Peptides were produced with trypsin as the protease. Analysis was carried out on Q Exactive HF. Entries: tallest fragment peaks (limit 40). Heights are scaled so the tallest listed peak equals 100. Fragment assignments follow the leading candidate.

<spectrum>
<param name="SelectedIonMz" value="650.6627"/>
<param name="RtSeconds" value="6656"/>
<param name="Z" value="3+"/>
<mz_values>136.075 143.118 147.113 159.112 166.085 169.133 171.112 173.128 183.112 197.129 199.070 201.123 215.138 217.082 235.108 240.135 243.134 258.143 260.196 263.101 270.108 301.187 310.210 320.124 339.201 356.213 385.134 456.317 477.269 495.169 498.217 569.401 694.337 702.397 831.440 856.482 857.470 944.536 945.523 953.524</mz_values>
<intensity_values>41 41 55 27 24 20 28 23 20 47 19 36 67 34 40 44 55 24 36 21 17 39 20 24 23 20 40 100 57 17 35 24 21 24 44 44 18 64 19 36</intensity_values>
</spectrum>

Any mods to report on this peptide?
Modifications to report: none.

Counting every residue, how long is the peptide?
Number of residues: 17.

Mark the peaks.
m/z 147.113: y1 +K
m/z 260.196: y2 +I
m/z 456.317: y4 +PV
m/z 569.401: y5 +I
m/z 856.482: y8 +GDD
m/z 953.524: y9 +P
m/z 477.269: y9^2
m/z 243.134: b2 +EL
m/z 215.138: a2
m/z 270.108: internal PGD
m/z 310.210: internal IPV
m/z 385.134: internal PGDD
m/z 495.169: internal SEYD
m/z 498.217: internal PGDDI
m/z 136.075: immonium Y

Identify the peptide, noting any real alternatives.
* ELLSEYDFPGDDIPVIK | 99%

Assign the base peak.
The peak at m/z 456.317 belongs to y4, i.e. the last 4 residues (PVIK), charge 1+.

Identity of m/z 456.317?
You are looking at y4 at m/z 456.317, which corresponds to the last 4 residues (PVIK), charge 1+.